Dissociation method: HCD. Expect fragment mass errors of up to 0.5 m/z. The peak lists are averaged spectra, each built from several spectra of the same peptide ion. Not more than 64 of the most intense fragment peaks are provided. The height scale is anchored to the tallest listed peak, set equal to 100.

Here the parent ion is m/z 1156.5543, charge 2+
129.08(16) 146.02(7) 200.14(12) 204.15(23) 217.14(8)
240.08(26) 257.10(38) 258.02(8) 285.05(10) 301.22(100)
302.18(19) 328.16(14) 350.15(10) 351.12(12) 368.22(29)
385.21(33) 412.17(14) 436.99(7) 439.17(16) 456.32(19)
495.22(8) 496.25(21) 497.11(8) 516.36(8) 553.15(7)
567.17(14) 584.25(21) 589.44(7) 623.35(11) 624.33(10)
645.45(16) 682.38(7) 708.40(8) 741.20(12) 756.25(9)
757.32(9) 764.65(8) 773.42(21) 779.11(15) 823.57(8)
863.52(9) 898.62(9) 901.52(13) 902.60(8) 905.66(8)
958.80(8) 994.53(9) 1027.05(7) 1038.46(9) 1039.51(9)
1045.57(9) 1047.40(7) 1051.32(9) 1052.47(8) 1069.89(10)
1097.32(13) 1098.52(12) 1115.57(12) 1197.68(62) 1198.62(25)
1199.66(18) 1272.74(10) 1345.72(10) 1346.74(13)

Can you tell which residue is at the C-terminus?
K (lysine).

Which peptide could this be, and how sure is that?
AQQQQQQQFPAQQQESQPGK
Probability: 0.99

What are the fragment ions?
y2: 204.15
y3: 301.22
y5: 516.36
y6: 645.45
y7: 773.42
y8: 901.52
y11: 1197.68
b2: 200.14
b3: 328.16
b4: 456.32
b5: 584.25
b9: 1115.57
y1-H2O: 129.08
b4-NH3: 439.17
b7-NH3: 823.57
y8 iso1: 902.60
y11 iso1: 1198.62